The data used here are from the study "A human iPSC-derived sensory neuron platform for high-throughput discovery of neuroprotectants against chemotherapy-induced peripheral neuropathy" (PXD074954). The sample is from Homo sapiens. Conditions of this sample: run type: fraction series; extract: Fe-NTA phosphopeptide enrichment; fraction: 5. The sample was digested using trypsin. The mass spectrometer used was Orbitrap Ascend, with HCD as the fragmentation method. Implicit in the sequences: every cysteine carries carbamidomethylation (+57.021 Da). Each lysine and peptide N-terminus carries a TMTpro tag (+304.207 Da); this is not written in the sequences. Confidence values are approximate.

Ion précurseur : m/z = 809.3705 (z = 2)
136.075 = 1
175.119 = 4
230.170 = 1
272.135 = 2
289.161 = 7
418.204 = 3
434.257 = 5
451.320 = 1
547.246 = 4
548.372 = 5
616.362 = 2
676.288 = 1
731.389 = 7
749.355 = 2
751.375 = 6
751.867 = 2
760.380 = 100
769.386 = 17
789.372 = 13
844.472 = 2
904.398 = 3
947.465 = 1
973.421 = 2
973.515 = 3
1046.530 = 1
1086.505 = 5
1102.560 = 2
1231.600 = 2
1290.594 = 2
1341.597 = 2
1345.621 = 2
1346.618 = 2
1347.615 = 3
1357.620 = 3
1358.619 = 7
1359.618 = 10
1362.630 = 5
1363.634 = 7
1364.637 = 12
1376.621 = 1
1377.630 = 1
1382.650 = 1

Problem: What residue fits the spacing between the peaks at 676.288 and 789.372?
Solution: The difference is 113.084, which corresponds to leucine or isoleucine (L/I), residue mass 113.084.

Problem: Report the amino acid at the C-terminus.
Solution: Arginine (R)

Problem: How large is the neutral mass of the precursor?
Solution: Neutral mass: 1616.726 Da; formula: (m/z − 1.00728) × 2.

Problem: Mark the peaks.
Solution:
m/z 760.380: p-H3PO4++
m/z 789.372: y6
m/z 731.389: b4-H3PO4
m/z 289.161: y2
m/z 1086.505: y9-H3PO4
m/z 434.257: b1
m/z 547.246: y4
m/z 175.119: y1
m/z 973.515: b6-H3PO4
m/z 418.204: y3
m/z 904.398: y7
m/z 1231.600: b8-H3PO4
m/z 272.135: y2-NH3
m/z 1102.560: b7-H3PO4
m/z 973.421: y8-H3PO4
m/z 844.472: b5-H3PO4
m/z 616.362: b3-H3PO4
m/z 676.288: y5

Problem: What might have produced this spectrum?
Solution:
1. ELS[Phospho]DLEEENR, 99%

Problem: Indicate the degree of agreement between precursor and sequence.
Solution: Using the theoretical m/z of 809.3701, one obtains an error of +0.6 ppm.